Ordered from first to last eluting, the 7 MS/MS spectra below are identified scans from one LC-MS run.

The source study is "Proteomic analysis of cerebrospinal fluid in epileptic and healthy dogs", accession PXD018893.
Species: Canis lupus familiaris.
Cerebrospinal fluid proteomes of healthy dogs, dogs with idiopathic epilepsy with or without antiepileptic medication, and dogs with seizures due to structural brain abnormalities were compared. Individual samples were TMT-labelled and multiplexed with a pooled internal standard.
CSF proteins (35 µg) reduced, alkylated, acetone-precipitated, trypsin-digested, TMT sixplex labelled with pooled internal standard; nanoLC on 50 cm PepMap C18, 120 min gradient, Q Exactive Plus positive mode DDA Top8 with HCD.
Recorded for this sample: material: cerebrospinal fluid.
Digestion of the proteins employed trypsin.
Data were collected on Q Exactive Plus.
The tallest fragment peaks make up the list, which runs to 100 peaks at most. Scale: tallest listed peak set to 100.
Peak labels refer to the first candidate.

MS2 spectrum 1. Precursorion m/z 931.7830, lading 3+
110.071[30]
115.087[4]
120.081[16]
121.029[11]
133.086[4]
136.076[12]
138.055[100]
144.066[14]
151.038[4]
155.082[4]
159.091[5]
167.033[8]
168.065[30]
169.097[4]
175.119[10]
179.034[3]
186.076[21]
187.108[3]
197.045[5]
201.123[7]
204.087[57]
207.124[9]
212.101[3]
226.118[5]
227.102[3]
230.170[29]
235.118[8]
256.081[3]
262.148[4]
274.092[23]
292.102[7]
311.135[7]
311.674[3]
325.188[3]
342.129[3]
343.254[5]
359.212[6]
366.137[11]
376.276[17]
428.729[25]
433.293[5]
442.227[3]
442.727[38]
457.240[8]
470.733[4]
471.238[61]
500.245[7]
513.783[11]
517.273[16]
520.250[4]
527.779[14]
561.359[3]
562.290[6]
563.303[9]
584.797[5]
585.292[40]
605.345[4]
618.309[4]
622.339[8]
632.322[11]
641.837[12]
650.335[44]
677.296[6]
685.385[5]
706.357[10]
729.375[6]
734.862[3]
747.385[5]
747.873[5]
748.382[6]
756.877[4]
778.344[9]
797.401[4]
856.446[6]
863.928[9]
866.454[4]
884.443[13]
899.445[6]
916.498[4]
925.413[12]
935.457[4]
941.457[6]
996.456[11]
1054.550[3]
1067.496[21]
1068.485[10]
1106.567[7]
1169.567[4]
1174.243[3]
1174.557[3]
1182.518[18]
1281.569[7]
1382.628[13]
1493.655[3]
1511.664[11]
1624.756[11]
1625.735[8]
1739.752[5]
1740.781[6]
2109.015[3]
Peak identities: 471.238 [b7^2] | 650.335 [b4] | 585.292 [b9^2] | 442.727 [b6^2] | 110.071 [H immonium] | 230.170 [whole tag] | 1067.496 [y10] | 1182.518 [y11] | 120.081 [F immonium] | 517.273 [y5] | 527.779 [b8^2] | 884.443 [b6] | 1382.628 [y13] | 925.413 [y8] | 641.837 [b10^2] | 996.456 [y9] | 1511.664 [y14] | 632.322 [b4-H2O] | 1624.756 [y15] | 706.357 [b11^2] | 175.119 [y1] | 778.344 [y7] | 563.303 [b3] | 863.928 [b14^2] | 207.124 [int(PH-CO)] | 622.339 [a4] | 235.118 [int(PH)] | 201.123 [int(TV)] | 1281.569 [y12] | 500.245 [y5-NH3] | 856.446 [a6] | 677.296 [y6] | 941.457 [b7] | 359.212 [b1] | 729.375 [b5-H2O] | 899.445 [b15^2] | 747.873 [b12-H2O^2] | 747.385 [b5] | 756.877 [b12^2] | 155.082 [int(PG)] | 1169.567 [b9] | 520.250 [int(PHGIN[+0.9840])] | 797.401 [b13-H2O^2] | 262.148 [y2] | 1054.550 [b8] | 1493.655 [y14-H2O]
Top hit: [+229.1629]-EFGSPHGIN[+0.9840]LETVDAAFTC[+57.0215]PGTSR
Conf.: 0.99
Mods: a TMT 6/10/11-plex tag on the N-terminus, deamidation on N9 and carbamidomethylation on C19
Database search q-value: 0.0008
Residues the ladder does not order: F2-G3, P20-T22

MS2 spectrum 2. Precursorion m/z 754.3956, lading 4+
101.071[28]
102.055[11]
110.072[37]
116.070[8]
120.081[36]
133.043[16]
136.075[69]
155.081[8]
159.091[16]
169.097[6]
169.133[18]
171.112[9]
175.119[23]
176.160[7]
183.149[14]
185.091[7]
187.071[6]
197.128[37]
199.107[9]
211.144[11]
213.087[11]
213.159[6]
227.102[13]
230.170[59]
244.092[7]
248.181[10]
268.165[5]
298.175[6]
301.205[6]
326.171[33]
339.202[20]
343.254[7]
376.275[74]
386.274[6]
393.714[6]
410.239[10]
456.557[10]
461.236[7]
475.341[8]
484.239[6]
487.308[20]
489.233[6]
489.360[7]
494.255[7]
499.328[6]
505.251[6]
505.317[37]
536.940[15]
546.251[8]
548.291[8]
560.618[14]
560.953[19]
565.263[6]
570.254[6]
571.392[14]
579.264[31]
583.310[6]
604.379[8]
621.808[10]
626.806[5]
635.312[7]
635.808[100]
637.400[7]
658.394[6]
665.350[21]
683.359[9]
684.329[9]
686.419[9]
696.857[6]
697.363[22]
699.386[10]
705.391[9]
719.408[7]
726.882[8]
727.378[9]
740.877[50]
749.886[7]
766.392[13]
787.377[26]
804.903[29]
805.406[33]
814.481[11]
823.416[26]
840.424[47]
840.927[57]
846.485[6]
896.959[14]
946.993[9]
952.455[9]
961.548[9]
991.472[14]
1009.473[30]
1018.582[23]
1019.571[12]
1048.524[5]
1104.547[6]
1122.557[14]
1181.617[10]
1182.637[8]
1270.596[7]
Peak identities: 635.808 [b9^2] | 376.275 [y1] | 136.075 [Y immonium] | 230.170 [whole tag] | 840.927 [b13^2 13C] | 740.877 [b11^2] | 840.424 [b13^2] | 110.072 [H immonium] | 505.317 [y2] | 805.406 [y5-H2O] | 579.264 [b8^2] | 1009.473 [y7] | 804.903 [b12^2] | 101.071 [Q immonium] | 787.377 [b4] | 823.416 [y5] | 665.350 [y3] | 487.308 [y2-H2O] | 339.202 [int(PLQ)] | 133.043 [C(cam) immonium] | 1122.557 [y8] | 896.959 [b14^2] | 991.472 [y7-H2O] | 183.149 [int(LP-CO)] | 766.392 [y4] | 102.055 [E immonium] | 211.144 [int(LP)] | 410.239 [int(PLQA)] | 684.329 [b10^2] | 952.455 [y6] | 171.112 [int(LG)] | 155.081 [int(PG)] | 1182.637 [y20^2] | 749.886 [p-NH3^4] | 1270.596 [b9] | 244.092 [int(GEG)] | 1104.547 [y8-H2O] | 484.239 [int(PGSEL)] | 505.251 [y7^2] | 570.254 [b8-H2O^2] | 213.159 [int(LV)] | 187.071 [int(GE)] | 626.806 [b9-H2O^2]
Top hit: [+229.1629]-C[+57.0215]YPHPGSELPLQALVLGEGTC[+57.0215]EK[+229.1629] with an M+1 precursor
Conf.: 0.99
Mods: a TMT 6/10/11-plex tag on the N-terminus, carbamidomethylation on C1, carbamidomethylation on C21 and a TMT 6/10/11-plex tag on K23
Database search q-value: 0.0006
Residues the ladder does not order: C1-P3, P5-E8

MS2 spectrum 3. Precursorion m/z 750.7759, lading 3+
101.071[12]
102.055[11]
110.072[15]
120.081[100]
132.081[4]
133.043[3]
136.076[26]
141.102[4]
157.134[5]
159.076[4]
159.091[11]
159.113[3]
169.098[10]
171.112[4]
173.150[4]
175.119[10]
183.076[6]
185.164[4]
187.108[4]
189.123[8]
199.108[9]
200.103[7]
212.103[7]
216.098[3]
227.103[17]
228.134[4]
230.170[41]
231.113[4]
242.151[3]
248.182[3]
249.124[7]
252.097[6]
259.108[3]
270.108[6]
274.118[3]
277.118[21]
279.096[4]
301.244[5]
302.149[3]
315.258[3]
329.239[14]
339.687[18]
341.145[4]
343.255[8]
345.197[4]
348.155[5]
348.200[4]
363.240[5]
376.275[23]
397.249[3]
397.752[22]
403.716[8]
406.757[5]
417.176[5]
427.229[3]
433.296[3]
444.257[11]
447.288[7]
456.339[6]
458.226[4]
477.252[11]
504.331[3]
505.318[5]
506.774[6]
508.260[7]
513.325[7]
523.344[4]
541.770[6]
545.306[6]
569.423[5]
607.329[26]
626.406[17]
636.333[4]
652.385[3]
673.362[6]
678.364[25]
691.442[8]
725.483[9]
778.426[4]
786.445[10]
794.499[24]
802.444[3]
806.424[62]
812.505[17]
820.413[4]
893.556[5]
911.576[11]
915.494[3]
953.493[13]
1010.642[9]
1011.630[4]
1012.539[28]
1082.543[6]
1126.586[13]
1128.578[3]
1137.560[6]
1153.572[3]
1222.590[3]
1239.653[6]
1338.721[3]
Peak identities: 230.170 [whole tag] | 1012.539 [y9] | 794.499 [b6-H2O] | 812.505 [b6] | 626.406 [b4] | 329.239 [b1] | 1126.586 [y10] | 101.071 [Q immonium] | 444.257 [y4] | 911.576 [b7] | 102.055 [E immonium] | 175.119 [y1] | 786.445 [y7] | 725.483 [b5] | 1010.642 [b8] | 513.325 [b3] | 673.362 [y6] | 545.306 [y5] | 506.774 [y9^2] | 1239.653 [y11] | 893.556 [b7-H2O] | 301.244 [a1] | 341.145 [int(NPE)] | 915.494 [y8] | 1338.721 [y12] | 427.229 [y4-NH3]
Top hit: [+229.1629]-VPSLVSVVINPELQTPATR with an M+1 precursor
Conf.: 0.99
Mods: a TMT 6/10/11-plex tag on the N-terminus
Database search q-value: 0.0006
Taxon: Canis lupus
Residues the ladder does not order: P2-S3, P16-T18

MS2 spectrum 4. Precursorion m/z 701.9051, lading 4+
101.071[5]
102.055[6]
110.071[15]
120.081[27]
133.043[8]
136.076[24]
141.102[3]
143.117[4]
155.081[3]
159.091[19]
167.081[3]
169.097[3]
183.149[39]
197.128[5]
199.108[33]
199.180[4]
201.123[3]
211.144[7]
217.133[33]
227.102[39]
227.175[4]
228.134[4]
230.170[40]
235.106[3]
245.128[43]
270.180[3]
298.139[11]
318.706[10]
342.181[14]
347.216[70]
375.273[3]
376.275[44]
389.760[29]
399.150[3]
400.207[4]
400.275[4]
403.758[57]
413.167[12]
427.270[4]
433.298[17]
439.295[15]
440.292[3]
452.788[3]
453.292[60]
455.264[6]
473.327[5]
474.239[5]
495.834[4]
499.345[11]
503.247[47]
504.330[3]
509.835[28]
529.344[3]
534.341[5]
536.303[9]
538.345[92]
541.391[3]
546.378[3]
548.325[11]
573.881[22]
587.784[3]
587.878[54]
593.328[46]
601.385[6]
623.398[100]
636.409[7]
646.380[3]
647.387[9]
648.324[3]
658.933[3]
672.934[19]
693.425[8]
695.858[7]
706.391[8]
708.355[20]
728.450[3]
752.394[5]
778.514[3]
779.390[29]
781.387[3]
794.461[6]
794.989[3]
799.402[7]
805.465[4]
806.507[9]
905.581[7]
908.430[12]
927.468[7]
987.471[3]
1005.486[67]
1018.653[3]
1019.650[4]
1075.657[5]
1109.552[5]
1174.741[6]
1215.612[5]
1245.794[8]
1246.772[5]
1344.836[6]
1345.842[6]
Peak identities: 623.398 [b11^2] | 538.345 [b9^2] | 347.216 [b5^2] | 1005.486 [y7] | 453.292 [b7^2] | 403.758 [b6^2] | 587.878 [b10^2] | 503.247 [y7^2] | 593.328 [y3] | 376.275 [y1] | 245.128 [int(PF)] | 230.170 [whole tag] | 183.149 [int(PI-CO)] | 227.102 [int(PE)] | 199.108 [int(PE-CO)] | 217.133 [int(PF-CO)] | 779.390 [y5] | 509.835 [b8^2] | 120.081 [F immonium] | 708.355 [y4] | 672.934 [b12^2] | 110.071 [H immonium] | 342.181 [int(PFP)] | 908.430 [y6] | 413.167 [int(PEAD)] | 298.139 [int(PEA)] | 499.345 [b3] | 318.706 [b4^2] | 536.303 [y2] | 806.507 [b6] | 1245.794 [b11] | 693.425 [b5] | 133.043 [C(cam) immonium] | 905.581 [b7] | 636.409 [b4] | 211.144 [int(PI)] | 102.055 [E immonium] | 1345.842 [b12 13C] | 455.264 [int(PFPI)] | 1174.741 [b10] | 1344.836 [b12] | 1215.612 [y9] | 197.128 [int(VP)] | 228.134 [int(GVA)] | 400.275 [b2] | 1019.650 [b8 13C] | 270.180 [int(GIV)] | 1018.653 [b8] | 987.471 [y7-H2O] | 794.989 [b14^2] | 778.514 [a6] | 529.344 [b9-H2O^2]
Top hit: [+229.1629]-AVVHGIVLGVAVPFPIPEADGC[+57.0215]K[+229.1629] with an M+1 precursor
Conf.: 0.99
Mods: a TMT 6/10/11-plex tag on the N-terminus, carbamidomethylation on C22 and a TMT 6/10/11-plex tag on K23
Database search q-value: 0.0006
Residues the ladder does not order: A1-V2, P13-F14, P15-I16

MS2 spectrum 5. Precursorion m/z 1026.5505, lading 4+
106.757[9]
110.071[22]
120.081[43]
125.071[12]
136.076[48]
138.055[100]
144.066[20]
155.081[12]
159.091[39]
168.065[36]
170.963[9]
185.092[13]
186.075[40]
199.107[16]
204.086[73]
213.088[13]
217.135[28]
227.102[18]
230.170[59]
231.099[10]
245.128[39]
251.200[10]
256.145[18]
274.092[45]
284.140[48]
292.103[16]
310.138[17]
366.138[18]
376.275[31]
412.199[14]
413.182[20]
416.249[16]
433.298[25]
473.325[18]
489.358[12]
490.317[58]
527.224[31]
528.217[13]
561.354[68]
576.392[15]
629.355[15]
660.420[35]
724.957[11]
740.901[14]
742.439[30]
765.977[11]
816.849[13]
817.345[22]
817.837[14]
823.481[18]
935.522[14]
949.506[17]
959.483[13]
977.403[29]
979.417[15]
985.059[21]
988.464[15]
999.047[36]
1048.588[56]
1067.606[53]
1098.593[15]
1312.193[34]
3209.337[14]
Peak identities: 561.354 [y4] | 230.170 [whole tag] | 490.317 [y3] | 1048.588 [b16^2] | 1067.606 [y8] | 136.076 [Y immonium] | 120.081 [F immonium] | 159.091 [W immonium] | 999.047 [b15^2] | 660.420 [y5] | 527.224 [int(PWQD)] | 376.275 [y1] | 742.439 [b4] | 433.298 [y2] | 413.182 [int(PWE)] | 823.481 [y6] | 949.506 [b14^2] | 416.249 [b1] | 629.355 [b3] | 412.199 [int(PWQ)]
Top hit: [+229.1629]-WVNLPEESLLRPAYVVPWQDPWEPFYVAGGK[+229.1629] with an M+2 precursor
Conf.: 0.85
Mods: a TMT 6/10/11-plex tag on the N-terminus and a TMT 6/10/11-plex tag on K31
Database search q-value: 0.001
Taxon: Canis lupus
Residues the ladder does not order: V2-N3, P5-Y14, P17-E23, P24-F25

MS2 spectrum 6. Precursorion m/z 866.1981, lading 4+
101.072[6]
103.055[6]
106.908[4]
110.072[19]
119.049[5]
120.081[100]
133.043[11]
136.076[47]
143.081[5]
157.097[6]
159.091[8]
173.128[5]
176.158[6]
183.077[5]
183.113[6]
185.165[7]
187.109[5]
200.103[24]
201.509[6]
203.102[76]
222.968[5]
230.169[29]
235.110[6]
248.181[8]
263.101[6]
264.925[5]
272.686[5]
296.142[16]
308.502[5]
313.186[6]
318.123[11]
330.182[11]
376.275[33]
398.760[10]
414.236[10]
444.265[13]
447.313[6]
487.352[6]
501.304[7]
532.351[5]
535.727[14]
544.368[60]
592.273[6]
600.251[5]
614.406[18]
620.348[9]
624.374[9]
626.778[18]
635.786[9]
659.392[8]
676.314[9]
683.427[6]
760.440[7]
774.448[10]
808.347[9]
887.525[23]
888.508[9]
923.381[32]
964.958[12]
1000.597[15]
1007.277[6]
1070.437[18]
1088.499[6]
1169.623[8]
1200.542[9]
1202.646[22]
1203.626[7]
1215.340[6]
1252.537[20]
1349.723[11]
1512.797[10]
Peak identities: 120.081 [F immonium] | 544.368 [y3] | 136.076 [Y immonium] | 376.275 [y1] | 230.169 [whole tag] | 200.103 [b2] | 133.043 [C(cam) immonium] | 414.236 [b4] | 624.374 [b6] | 1169.623 [b11] | 659.392 [y4] | 760.440 [y5] | 447.313 [y2] | 313.186 [b3] | 101.072 [Q immonium] | 183.077 [b2-NH3] | 272.686 [y3^2]
Top hit: AQLTPLPPSTYVEFAVAATDC[+57.0215]VAAEVTDPAK[+229.1629]
Conf.: 0.90
Mods: carbamidomethylation on C21 and a TMT 6/10/11-plex tag on K31
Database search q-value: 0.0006
Taxon: Canis lupus
Residues the ladder does not order: A1-Q2, P5-L6, P7-Y11, V12-V26

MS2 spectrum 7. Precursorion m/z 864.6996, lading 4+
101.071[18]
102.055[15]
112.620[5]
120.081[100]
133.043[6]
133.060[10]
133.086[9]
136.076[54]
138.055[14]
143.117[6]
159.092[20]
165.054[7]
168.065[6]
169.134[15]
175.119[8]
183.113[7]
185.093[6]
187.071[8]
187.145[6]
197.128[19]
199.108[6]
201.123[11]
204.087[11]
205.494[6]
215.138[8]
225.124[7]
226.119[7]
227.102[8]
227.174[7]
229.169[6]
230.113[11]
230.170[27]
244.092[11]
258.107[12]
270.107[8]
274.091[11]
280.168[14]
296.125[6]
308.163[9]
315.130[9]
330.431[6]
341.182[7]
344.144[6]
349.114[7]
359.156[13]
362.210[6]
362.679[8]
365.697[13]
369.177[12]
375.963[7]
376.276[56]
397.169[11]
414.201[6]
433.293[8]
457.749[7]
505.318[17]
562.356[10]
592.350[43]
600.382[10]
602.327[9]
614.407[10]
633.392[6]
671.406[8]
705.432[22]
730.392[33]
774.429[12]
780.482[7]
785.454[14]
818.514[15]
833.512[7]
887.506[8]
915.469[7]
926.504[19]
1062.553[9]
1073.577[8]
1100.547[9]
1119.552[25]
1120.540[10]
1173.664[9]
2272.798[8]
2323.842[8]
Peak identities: 120.081 [F immonium] | 376.276 [y1] | 136.076 [Y immonium] | 592.350 [y3] | 730.392 [b3] | 230.170 [whole tag] | 705.432 [y4] | 159.092 [W immonium] | 926.504 [b5] | 101.071 [Q immonium] | 505.318 [y2] | 102.055 [E immonium] | 818.514 [y5] | 244.092 [int(GEG)] | 602.327 [b2] | 1073.577 [b6] | 344.144 [int(LDD)]
Top hit: [+229.1629]-WWQPVFSGEGYDQWALDDIIILSEK[+229.1629] with an M+2 precursor
Conf.: 0.85
Mods: a TMT 6/10/11-plex tag on the N-terminus and a TMT 6/10/11-plex tag on K25
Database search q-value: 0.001
Taxon: Canis lupus
Residues the ladder does not order: W1-W2, P4-V5, S7-I20